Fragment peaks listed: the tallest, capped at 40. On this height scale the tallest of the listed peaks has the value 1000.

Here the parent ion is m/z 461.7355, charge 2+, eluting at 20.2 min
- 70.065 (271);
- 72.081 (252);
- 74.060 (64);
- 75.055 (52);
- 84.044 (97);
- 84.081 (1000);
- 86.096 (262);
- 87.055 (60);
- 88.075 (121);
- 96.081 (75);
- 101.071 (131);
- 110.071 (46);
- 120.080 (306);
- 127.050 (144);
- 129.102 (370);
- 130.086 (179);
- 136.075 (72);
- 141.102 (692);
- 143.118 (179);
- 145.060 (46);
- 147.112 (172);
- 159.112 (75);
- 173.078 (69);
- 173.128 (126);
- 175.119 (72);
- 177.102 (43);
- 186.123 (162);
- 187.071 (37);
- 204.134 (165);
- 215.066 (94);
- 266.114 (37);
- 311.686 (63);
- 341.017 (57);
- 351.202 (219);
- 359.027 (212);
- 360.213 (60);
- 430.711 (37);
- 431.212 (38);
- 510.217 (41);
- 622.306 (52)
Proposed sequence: [Carbamidomethyl]-KDGVDFGK [80%]
Matched peaks:
  147.112 y1
  204.134 y2
  351.202 y3
  186.123 b1
  129.102 y1-H2O
  130.086 y1-NH3
  72.081 imm V
  84.081 imm K-NH3
  120.080 imm F

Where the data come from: Proteins were cut into peptides with trypsin. MS/MS fragmentation: HCD.